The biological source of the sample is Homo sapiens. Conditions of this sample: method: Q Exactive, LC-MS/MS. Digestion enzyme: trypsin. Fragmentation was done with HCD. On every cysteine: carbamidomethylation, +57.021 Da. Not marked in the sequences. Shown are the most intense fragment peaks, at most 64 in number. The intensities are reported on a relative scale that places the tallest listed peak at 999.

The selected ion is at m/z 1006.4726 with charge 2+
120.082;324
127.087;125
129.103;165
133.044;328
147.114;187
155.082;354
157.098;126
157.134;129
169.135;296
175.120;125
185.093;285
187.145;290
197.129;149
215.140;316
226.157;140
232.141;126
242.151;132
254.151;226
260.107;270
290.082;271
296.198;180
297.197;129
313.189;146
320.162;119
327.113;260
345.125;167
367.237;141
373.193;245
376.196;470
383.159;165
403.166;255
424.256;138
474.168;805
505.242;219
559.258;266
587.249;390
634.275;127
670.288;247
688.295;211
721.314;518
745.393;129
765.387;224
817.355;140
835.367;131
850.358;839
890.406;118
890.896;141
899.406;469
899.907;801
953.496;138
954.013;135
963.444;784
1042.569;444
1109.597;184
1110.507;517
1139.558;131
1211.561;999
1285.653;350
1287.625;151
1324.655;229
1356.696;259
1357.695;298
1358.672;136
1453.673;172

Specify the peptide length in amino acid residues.
18 amino acid residues.

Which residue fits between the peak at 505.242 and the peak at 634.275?
The spacing of 129.033 matches glutamate (E), whose residue mass is 129.043.

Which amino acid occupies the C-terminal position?
R (arginine).

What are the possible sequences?
1. LTPSCEITFIESEEGSGR - 0.99

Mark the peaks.
  1211.561 y11
  850.358 y8
  474.168 internal-PSCE
  899.907 y16^2+ M+1
  963.444 y9
  721.314 y7
  1110.507 y10
  376.196 y4
  899.406 y16^2+
  587.249 internal-PSCEI
  133.044 Imm-C(cam)
  120.082 Imm-F
  215.140 b2
  187.145 a2
  185.093 internal-PS
  290.082 internal-CE
  559.258 b5
  327.113 internal-PSC-H2O
  403.166 internal-CEI
  670.288 b6-H2O
  1324.655 y12
  505.242 y5
  688.295 b6
  345.125 internal-PSC
  197.129 b2-H2O
  890.896 y16-NH3^2+
  634.275 y6
  232.141 y2
  157.098 internal-PS-CO
  175.120 y1
  890.406 y16-H2O^2+